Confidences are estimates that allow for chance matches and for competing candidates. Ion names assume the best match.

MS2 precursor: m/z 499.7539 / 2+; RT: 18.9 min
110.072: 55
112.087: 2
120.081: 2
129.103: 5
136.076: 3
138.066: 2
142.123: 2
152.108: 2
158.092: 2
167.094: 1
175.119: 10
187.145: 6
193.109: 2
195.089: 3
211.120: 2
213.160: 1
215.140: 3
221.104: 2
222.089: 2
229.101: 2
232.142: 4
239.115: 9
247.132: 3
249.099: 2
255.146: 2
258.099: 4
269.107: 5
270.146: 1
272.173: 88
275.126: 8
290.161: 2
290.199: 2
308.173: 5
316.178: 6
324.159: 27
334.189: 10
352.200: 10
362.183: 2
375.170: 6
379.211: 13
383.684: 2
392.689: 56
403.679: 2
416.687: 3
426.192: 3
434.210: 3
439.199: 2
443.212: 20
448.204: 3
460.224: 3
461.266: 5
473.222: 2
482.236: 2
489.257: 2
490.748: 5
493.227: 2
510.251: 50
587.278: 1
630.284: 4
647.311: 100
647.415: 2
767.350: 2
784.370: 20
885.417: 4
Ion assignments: y1 (175.119) | y2 (232.142) | y3 (379.211) | y4 (510.251) | y5 (647.311) | y5^2 (324.159) | y6 (784.370) | y6^2 (392.689) | y7 (885.417) | y7^2 (443.212) | b2 (215.140) | b3 (352.200) | b4 (489.257) | y1-NH3 (158.092) | y3-NH3 (362.183) | y4-NH3 (493.227) | y5-NH3 (630.284) | y6-NH3 (767.350) | y7-H2O^2 (434.210) | b3-H2O (334.189) | a2 (187.145) | a4 (461.266) | p-H2O^2 (490.748) | TH-CO internal (211.120) | TH-H2O internal (221.104) | TH internal (239.115) | HH-CO internal (247.132) | HM internal (269.107) | HH internal (275.126) | H immonium (110.072) | R-NH3 immonium (112.087) | F immonium (120.081)
Interpretation: LTHHMFGR
Confidence in the match: 99%
Modified residues: none
Calculated monoisotopic mass: 997.4916 Da
Mass error: +1.6 ppm
Intensity explained: 73%
Backbone bonds with an ion: 7 of 7
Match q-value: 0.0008
Residues the ladder does not order: none

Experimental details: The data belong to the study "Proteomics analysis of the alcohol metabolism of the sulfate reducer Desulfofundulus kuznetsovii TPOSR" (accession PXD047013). The sample derives from Desulfofundulus sp. TPOSR. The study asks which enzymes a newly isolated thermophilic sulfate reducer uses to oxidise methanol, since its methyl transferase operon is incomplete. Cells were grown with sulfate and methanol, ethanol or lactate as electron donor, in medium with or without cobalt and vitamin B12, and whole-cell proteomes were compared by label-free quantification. Sample details: strain: TPOSR (DSM 110707); genome: GCF_011393055.1; material: cells; treatment: lactate (20 mM) as electron donor; time: mid-exponential phase. The sample was digested using trypsin. Instrument: Orbitrap Exploris 480 (fragmentation by HCD).